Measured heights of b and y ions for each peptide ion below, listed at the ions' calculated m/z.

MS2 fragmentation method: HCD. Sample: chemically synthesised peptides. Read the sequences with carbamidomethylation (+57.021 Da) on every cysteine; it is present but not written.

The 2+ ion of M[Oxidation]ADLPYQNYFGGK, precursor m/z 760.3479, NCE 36
147.113 11 y1
204.134 9 y2
219.080 99 b2
261.156 25 y3
334.107 100 b3
408.224 29 y4
447.191 10 b4
537.256 8 y9^2
571.287 20 y5
685.330 25 y6
813.389 18 y7
976.452 11 y8
1073.505 52 y9
1186.589 9 y10

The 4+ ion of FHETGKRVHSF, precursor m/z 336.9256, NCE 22
166.086 11 y1
253.118 11 y2
285.135 11 b2
311.175 4 y8^3
364.861 26 b9^3
393.872 38 b10^3
399.876 100 y10^3
414.177 3 b3
415.735 6 y7^2
466.259 4 y8^2

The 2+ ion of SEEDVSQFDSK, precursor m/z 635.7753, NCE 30
147.113 38 y1
217.082 98 b2
234.145 26 y2
346.124 16 b3
349.172 16 y3
461.151 36 b4
496.240 28 y4
624.299 11 y5
711.331 100 y6
810.399 41 y7
925.426 36 y8
1054.469 71 y9

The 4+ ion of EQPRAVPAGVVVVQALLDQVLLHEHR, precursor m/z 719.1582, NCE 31
175.119 43 y1
312.178 24 y2
341.188 17 b6^2
441.220 26 y3
453.743 21 b9^2
503.277 57 b10^2
552.812 32 b11^2
578.279 46 y4
630.346 21 y10^2
681.368 26 b6
686.888 40 y11^2
691.363 61 y5
722.407 71 y12^2
778.421 34 b7
786.436 85 y13^2
804.448 33 y6
835.970 79 y14^2
885.505 77 y15^2
903.516 20 y7
906.479 100 b9
935.039 36 y16^2
1005.548 90 b10
1031.574 34 y8
1104.616 42 b11
1146.601 21 y9
1259.686 19 y10

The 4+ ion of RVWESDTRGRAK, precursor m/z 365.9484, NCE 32
147.113 6 y1
218.150 2 y2
221.632 5 b3^2
230.145 5 y6^3
256.177 48 b2
294.190 2 y5^2
344.714 100 y6^2
402.228 9 y7^2
431.272 13 y4
437.706 9 b7^2
442.256 32 b3
445.744 52 y8^2
510.265 34 y9^2
571.299 6 b4

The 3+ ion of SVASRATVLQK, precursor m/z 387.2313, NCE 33
138.089 3 y2^2
147.113 70 y1
187.108 42 b2
258.145 73 b3
275.171 17 y2
388.255 10 y3
451.775 13 y8^2
487.293 100 y9^2
536.827 6 y10^2
659.409 5 y6
772.431 2 b8
885.515 2 b9

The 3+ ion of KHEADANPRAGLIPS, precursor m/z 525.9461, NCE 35
106.050 1 y1
203.103 100 y2
266.161 8 b2
291.138 1 b5^2
316.187 1 y3
395.204 3 b3
466.241 1 b4
545.773 1 b10^2
574.284 4 b11^2
581.268 2 b5
591.317 1 y12^2
630.826 35 b12^2
652.305 1 b6
687.368 27 b13^2
766.348 1 b7
810.483 1 y8
1019.502 1 b9
1110.590 1 y11
1147.560 1 b11
1260.644 2 b12

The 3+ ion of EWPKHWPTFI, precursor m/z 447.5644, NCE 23
132.102 100 y1
279.170 13 y2
316.129 11 b2
513.282 30 y8^2
531.761 11 b8^2
605.296 15 b9^2

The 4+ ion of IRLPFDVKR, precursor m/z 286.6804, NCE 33
175.119 89 y1
201.645 22 y3^2
270.192 100 b2
303.214 67 y2
332.692 4 y5^2
381.219 5 y6^2
383.277 23 b3
402.282 52 y3
517.309 55 y4
664.378 51 y5

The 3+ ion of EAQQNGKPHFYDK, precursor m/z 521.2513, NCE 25
147.113 28 y1
201.087 19 b2
329.146 12 b3
403.695 49 y6^2
425.203 10 y3
467.743 11 y7^2
496.253 38 y8^2
553.275 100 y9^2
572.271 17 y4
617.304 100 y10^2
681.333 51 y11^2
708.321 44 b12^2
709.330 12 y5
716.852 29 y12^2
806.383 55 y6

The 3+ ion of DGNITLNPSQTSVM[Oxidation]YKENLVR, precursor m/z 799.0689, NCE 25
173.056 5 b2
175.119 4 y1
274.187 1 y2
287.099 61 b3
387.271 1 y3
400.183 14 b4
501.230 11 b5
501.314 2 y4
534.779 1 y8^2
584.313 1 y9^2
614.314 5 b6
627.829 1 y10^2
630.357 3 y5
678.353 3 y11^2
728.357 4 b7
742.382 4 y12^2
758.452 2 y6
785.898 5 y13^2
825.410 3 b8
834.425 100 y14^2
883.425 3 b16^2
891.446 58 y15^2
921.515 2 y7
947.988 32 y16^2
998.512 66 y17^2
1055.054 7 y18^2
1068.551 2 y8
1254.651 2 y10
1355.699 2 y11
1483.757 1 y12
1570.789 1 y13
1667.842 1 y14

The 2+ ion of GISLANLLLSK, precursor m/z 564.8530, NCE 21
147.113 6 y1
171.113 42 b2
234.145 19 y2
258.145 22 b3
347.229 20 y3
371.229 9 b4
436.284 5 y8^2
442.266 10 b5
460.313 9 y4
479.800 56 y9^2
573.397 5 y5
687.440 30 y6
758.477 65 y7
871.561 20 y8
958.593 100 y9